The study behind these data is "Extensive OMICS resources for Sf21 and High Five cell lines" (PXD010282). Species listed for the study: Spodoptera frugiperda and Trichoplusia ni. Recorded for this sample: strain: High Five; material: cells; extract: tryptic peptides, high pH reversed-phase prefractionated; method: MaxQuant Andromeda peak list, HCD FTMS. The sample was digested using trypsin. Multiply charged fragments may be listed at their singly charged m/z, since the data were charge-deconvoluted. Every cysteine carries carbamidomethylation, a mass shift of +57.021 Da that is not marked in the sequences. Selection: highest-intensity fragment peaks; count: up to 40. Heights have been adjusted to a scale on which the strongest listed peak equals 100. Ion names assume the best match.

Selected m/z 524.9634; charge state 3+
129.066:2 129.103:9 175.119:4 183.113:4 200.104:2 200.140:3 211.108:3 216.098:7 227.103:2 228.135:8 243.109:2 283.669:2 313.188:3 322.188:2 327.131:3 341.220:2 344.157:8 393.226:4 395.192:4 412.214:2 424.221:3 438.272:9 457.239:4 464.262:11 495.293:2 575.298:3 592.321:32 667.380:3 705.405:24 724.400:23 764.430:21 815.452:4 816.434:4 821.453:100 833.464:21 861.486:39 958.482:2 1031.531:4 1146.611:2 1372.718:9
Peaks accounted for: 129.103 -> y1-H2O; 200.104 -> b2; 313.188 -> b3; 341.220 -> y3; 424.221 -> int(PPAAS); 438.272 -> y4; 495.293 -> b5-H2O; 667.380 -> y7; 764.430 -> y8; 861.486 -> y9
Best candidate: QALVTAQPPAASPPPK
Assignment confidence: 0.90
Not ruled out: none
Mods: none
Chemical formula: C71H117N19O21
Calculated mass: 1571.8671 Da
Mass error: +0.8 ppm
Share of listed intensity explained: 24%
Cleavages seen: 7 of 15
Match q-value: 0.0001
Organism: Trichoplusia ni
Precursor neutral mass: 1571.868 Da
Stretches of unproven order: Q1-A2, V4-Q7, A10-S12, P14-K16